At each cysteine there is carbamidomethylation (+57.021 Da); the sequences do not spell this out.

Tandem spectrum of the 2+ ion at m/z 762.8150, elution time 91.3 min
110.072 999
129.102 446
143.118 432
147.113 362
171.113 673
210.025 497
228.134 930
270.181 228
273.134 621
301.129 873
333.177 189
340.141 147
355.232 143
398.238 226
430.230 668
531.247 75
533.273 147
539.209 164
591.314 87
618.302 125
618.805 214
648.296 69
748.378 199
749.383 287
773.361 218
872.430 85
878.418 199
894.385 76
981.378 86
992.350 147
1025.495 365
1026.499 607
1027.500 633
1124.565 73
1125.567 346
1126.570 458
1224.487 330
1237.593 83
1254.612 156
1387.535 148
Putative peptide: HYGWSMDDWAEK
Match confidence: 90%
Mods: none | Calculated mass: 1523.6140 Da | Precursor mass error: +1.0 ppm | Bond coverage: 5 of 11 | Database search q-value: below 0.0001 | Protein: Phosphoacetylglucosamine mutase (pgm-3, Q19680) | Location: 447-458 | Taxon: Caenorhabditis elegans | Precursor neutral mass: 1523.615 Da | Residues whose order the peaks leave open: G3-D7, W9-E11
Assigned peaks: 110.072 imm. H | 129.102 y1-H2O | 147.113 y1 | 273.134 a2 | 301.129 b2 | 340.141 b3-H2O | 533.273 y4 | 648.296 y5 | 992.350 b8 | 1224.487 y10 | 1387.535 y11

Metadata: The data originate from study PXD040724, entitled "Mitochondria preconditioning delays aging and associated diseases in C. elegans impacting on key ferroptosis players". Sampled organism(s): Caenorhabditis elegans. Conditions of this sample: material: whole worms; extract: tryptic digest of worm lysate. Digestion: trypsin. Mass spectrometer used: Q Exactive.